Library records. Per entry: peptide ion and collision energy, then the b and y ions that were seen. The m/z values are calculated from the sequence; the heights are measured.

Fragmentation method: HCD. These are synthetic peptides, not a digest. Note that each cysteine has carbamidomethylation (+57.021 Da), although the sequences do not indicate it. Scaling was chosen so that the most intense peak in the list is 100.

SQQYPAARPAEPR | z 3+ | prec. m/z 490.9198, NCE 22
{628.331, 100} y11^2; {482.770, 41} y9^2; {564.301, 36} y10^2; {216.098, 31} b2; {272.172, 11} y2; {344.156, 8} b3; {507.220, 4} b4; {600.294, 2} b11^2

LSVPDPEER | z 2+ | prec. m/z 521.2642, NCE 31
{530.257, 100} y4; {742.337, 87} y6; {371.672, 41} y6^2; {201.123, 17} b2; {421.206, 9} y7^2; {304.162, 8} y2; {645.284, 8} y5; {928.437, 8} y8
{841.405, 7} y7; {175.119, 4} y1; {265.632, 4} y4^2

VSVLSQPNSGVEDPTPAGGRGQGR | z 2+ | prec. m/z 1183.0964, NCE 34
{1053.555, 100} y11; {1312.638, 10} b13; {876.425, 6} y18^2; {417.220, 5} y4; {399.260, 4} b4; {286.176, 3} b3; {614.351, 3} b6; {855.454, 3} y9
{1040.512, 3} y21^2; {1168.582, 3} y12; {175.119, 2} y1; {187.108, 2} b2; {232.140, 2} y2; {486.292, 2} b5; {360.199, 1} y3; {630.343, 1} y6
{687.365, 1} y7; {770.877, 1} y16^2; {912.479, 1} b9; {983.970, 1} y20^2; {1068.568, 1} b11; {1751.842, 1} y18

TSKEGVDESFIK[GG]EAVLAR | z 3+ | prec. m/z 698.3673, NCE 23
{658.388, 100} y6; {718.357, 74} b12^2; {900.526, 67} y7; {450.767, 63} y7^2; {529.346, 53} y5; {507.309, 50} y8^2; {359.240, 39} y3; {458.309, 37} y4
{888.960, 35} y15^2; {818.397, 34} b14^2; {782.878, 32} b13^2; {867.931, 30} b15^2; {1080.484, 30} b10; {824.439, 28} y14^2; {1193.568, 27} b11; {246.156, 23} y2
{688.880, 23} y11^2; {580.843, 22} y9^2; {1013.610, 20} y8; {175.119, 19} y1; {624.359, 18} y10^2; {924.473, 18} b16^2; {933.416, 18} b9; {959.991, 18} b17^2
{717.341, 17} b7; {597.288, 15} b11^2; {746.394, 15} y12^2; {602.314, 13} b6; {846.384, 13} b8; {953.007, 13} y16^2; {446.225, 12} b4; {540.746, 9} b10^2
{317.182, 8} b3; {189.087, 6} b2; {467.212, 6} b9^2; {795.928, 4} y13^2; {503.246, 3} b5; {1160.679, 3} y9; {1247.711, 2} y10

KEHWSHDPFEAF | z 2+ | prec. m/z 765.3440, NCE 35
{460.704, 100} b7^2; {920.401, 100} b7; {166.086, 83} y1; {647.286, 44} b10^2; {509.230, 32} b8^2; {395.204, 31} b3; {582.765, 30} b9^2; {237.123, 27} y2
{581.283, 24} b4; {805.374, 23} b6; {668.315, 17} b5; {610.287, 14} y5; {682.805, 14} b11^2; {258.145, 12} b2; {1017.454, 11} b8; {403.191, 7} b6^2
{1164.522, 7} b9

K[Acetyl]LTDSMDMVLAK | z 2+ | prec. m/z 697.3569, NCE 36
{1110.517, 100} y10; {284.197, 89} b2; {331.234, 85} y3; {218.150, 64} y2; {385.245, 49} b3; {430.302, 45} y4; {147.113, 42} y1; {894.442, 39} y8
{561.343, 38} y5; {1009.469, 29} y9; {676.370, 21} y6; {1223.601, 18} y11; {807.410, 16} y7; {833.371, 16} b7; {964.411, 8} b8; {500.271, 3} b4
{417.189, 2} b7^2

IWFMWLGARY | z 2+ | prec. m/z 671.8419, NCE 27
{1043.513, 100} y8; {300.171, 51} b2; {896.445, 41} y7; {765.404, 40} y6; {447.239, 22} b3; {466.241, 22} y4; {579.325, 21} y5; {182.081, 10} y1
{1229.592, 10} y9; {578.280, 8} b4; {764.359, 6} b5

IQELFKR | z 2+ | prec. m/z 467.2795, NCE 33
{692.409, 100} y5; {820.468, 42} y6; {175.119, 34} y1; {563.366, 28} y4; {242.150, 17} b2; {450.282, 16} y3; {410.737, 9} y6^2; {303.214, 8} y2
{371.193, 8} b3; {282.187, 2} y4^2

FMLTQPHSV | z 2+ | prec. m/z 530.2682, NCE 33
{439.230, 100} y4; {279.116, 42} b2; {781.420, 36} y7; {668.336, 24} y6; {118.086, 21} y1; {342.177, 19} y3; {912.461, 8} y8; {567.289, 7} y5
{205.118, 3} y2; {392.200, 3} b3; {493.248, 2} b4

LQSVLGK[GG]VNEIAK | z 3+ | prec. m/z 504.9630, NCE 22
{636.370, 100} y11^2; {242.150, 38} b2; {543.319, 25} y9^2; {486.777, 21} y8^2; {574.320, 17} y5; {673.388, 16} y6; {700.399, 16} y12^2; {458.267, 7} y7^2
{218.150, 6} y2; {592.854, 6} y10^2; {147.113, 5} y1; {972.547, 5} y8; {329.182, 4} b3; {428.250, 4} b4; {541.334, 4} b5; {331.234, 3} y3
{420.751, 3} b7^2; {460.277, 3} y4; {470.285, 2} b8^2; {591.828, 2} b10^2; {1085.631, 2} y9; {337.198, 1} y6^2; {598.356, 1} b6; {840.494, 1} b7

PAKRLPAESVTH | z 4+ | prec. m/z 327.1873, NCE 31
{156.077, 100} y1; {257.124, 78} y2; {566.377, 20} b5; {367.737, 19} b7^2; {443.225, 19} y4; {356.193, 16} y3; {283.692, 10} b5^2; {169.097, 9} b2
{227.150, 7} b4^2; {432.259, 7} b8^2; {453.293, 6} b4; {332.219, 5} b6^2; {222.116, 4} y4^2; {475.775, 3} b9^2; {129.066, 1} y2^2; {178.600, 1} y3^2
{221.815, 1} b6^3; {288.508, 1} b8^3; {572.267, 1} y5; {734.467, 1} b7

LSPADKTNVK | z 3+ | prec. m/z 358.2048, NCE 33
{147.113, 100} y1; {461.272, 70} y4; {704.394, 65} y6; {436.745, 58} y8^2; {589.367, 57} y5; {201.123, 42} b2; {360.224, 31} y3; {246.181, 30} y2
{388.219, 23} y7^2; {352.701, 19} y6^2; {295.187, 10} y5^2; {480.261, 4} y9^2

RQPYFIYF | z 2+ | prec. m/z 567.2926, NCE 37
{692.352, 100} b5; {805.436, 56} b6; {166.086, 49} y1; {329.150, 26} y2; {545.283, 19} b4; {285.167, 9} b2; {968.499, 8} b7

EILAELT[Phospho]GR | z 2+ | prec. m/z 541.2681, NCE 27
{726.318, 100} y6; {839.402, 78} y7; {243.134, 55} b2; {655.281, 38} y5; {420.205, 28} y7^2; {526.238, 22} y4; {232.140, 17} y2; {356.218, 14} b3
{413.154, 9} y3; {363.663, 6} y6^2; {427.255, 5} b4; {175.119, 3} y1; {556.298, 3} b5; {328.144, 2} y5^2